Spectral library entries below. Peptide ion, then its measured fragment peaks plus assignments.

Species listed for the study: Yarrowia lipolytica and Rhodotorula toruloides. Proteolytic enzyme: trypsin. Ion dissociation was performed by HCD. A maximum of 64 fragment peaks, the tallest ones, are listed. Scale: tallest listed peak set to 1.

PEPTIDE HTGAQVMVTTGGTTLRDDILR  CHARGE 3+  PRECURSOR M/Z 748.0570
	[110.070,0.130] <immonium H>
	[111.389,0.012]
	[111.397,0.010]
	[117.003,0.012]
	[166.096,0.017]
	[175.118,0.035] <y1>
	[178.315,0.028]
	[195.087,0.023]
	[211.117,0.013] <a2>
	[239.113,0.136] <b2>
	[367.169,0.012] <b4>
	[401.287,0.061] <y3>
	[495.229,0.027] <b5>
	[516.312,0.020] <y4>
	[594.299,0.026] <b6>
	[702.372,0.016] <y20 3+>
	[709.884,0.019] <y13 2+>
	[721.704,0.023]
	[725.340,0.017] <b7>
	[727.378,0.056]
	[733.380,0.035]
	[736.048,0.011]
	[736.377,0.027]
	[742.053,1.000] <precursor-H2O 3+>
	[759.418,0.024] <y14 2+>
	[824.935,0.115] <y15 2+>
	[836.416,0.014]
	[863.933,0.017] <b17 2+>
	[874.468,0.105] <y16 2+>
	[912.434,0.018] <b18-H2O 2+>
	[921.442,0.058] <b18 2+>
	[938.501,0.060] <y17 2+>
	[968.970,0.011] <b19-H2O 2+>
	[974.016,0.043] <y18 2+>
	[977.988,0.014] <b19 2+>
	[1002.528,0.556] <y19 2+>
	[1025.517,0.015] <b20-H2O 2+>
	[1031.048,0.018]
	[1034.515,0.017] <b20 2+>
	[1035.491,0.020]
	[1044.510,0.011]
	[1049.548,0.010]
	[1050.552,0.021]
	[1053.050,0.348] <y20 2+>
	[1058.044,0.083]
	[1199.640,0.014] <y11-NH3>
ID confidence: secure, 99%

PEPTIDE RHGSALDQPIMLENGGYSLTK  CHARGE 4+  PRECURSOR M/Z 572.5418
	[110.071,0.344] <immonium H>
	[136.075,0.091] <immonium Y>
	[147.112,0.084] <y1>
	[183.149,0.220] <int(PI-CO)>
	[211.144,0.067] <int(PI)>
	[217.137,0.086]
	[248.161,0.102] <y2>
	[252.109,0.191]
	[297.678,0.068]
	[303.672,0.093]
	[333.167,0.069]
	[349.863,0.135]
	[351.179,0.123]
	[360.215,0.104]
	[369.189,0.326] <b7 2+>
	[370.697,0.074]
	[377.703,0.255]
	[419.222,0.108]
	[433.219,1.000] <b8 2+>
	[447.237,0.090]
	[448.279,0.138] <y4>
	[464.262,0.110]
	[481.745,0.438] <b9 2+>
	[490.246,0.120]
	[509.260,0.170] <b5>
	[524.291,0.255]
	[535.301,0.186]
	[538.289,0.452] <b10 2+>
	[555.299,0.074]
	[566.637,0.298]
	[584.299,0.135]
	[603.808,0.236] <b11 2+>
	[606.339,0.659]
	[611.341,0.088] <y5>
	[622.345,0.147] <b6>
	[626.338,0.092]
	[641.318,0.472]
	[660.352,0.090] <b12 2+>
	[668.365,0.102] <y6>
	[682.879,0.104]
	[719.422,0.261]
	[725.386,0.306] <y7>
	[732.413,0.118]
	[737.371,0.284] <b7>
	[740.386,0.294]
	[789.434,0.186]
	[822.402,0.082] <y8-NH3>
	[839.430,0.378] <y8>
	[847.480,0.111]
	[850.430,0.072]
	[851.419,0.223]
	[865.431,0.500] <b8>
	[868.447,0.200]
	[951.448,0.150] <y9-NH3>
	[968.473,0.210] <y9>
	[975.540,0.080]
	[979.476,0.162]
	[996.503,0.127]
	[1064.538,0.098] <y10-NH3>
	[1075.573,0.075] <b10>
	[1081.559,0.191] <y10>
	[1109.588,0.070]
	[1195.572,0.128] <y11-NH3>
	[1212.596,0.246] <y11>
ID confidence: secure, 99%

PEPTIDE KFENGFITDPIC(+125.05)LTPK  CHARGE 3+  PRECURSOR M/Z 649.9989
	[110.098,0.023]
	[119.810,0.025]
	[120.080,0.234] <immonium F>
	[121.374,0.021]
	[122.597,0.021]
	[129.101,0.085] <y1-H2O>
	[136.075,0.052]
	[147.112,0.048] <y1>
	[178.320,0.161]
	[183.148,0.100] <int(PI-CO)>
	[197.127,0.054]
	[211.142,0.044] <int(PI)>
	[217.080,0.128] <int(TD)>
	[244.165,0.113] <y2>
	[339.666,0.043]
	[341.961,0.043]
	[345.210,0.061] <y3>
	[348.177,0.067]
	[362.174,0.044] <b6 2+>
	[439.200,0.046] <int(PIC(+125.05))>
	[448.748,0.754] <y7 2+>
	[469.241,0.043] <b8 2+>
	[506.261,0.135] <y8 2+>
	[552.291,0.039]
	[576.278,0.166] <b5>
	[585.708,0.040]
	[627.782,0.057]
	[632.314,0.041]
	[644.005,0.044]
	[653.331,0.057] <int(PIC(+125.05)LT)>
	[686.353,0.323] <y5>
	[705.345,0.058]
	[706.319,0.129] <b6-NH3>
	[723.344,0.686] <b6>
	[799.437,0.193] <y6>
	[836.427,0.335] <b7>
	[837.445,0.060]
	[878.477,0.044] <y7-H2O>
	[896.488,1.000] <y7>
	[919.465,0.048] <b8-H2O>
	[937.468,0.063] <b8>
	[1011.513,0.248] <y8>
	[1052.499,0.287] <b9>
	[1112.562,0.338] <y9>
ID confidence: secure, 99%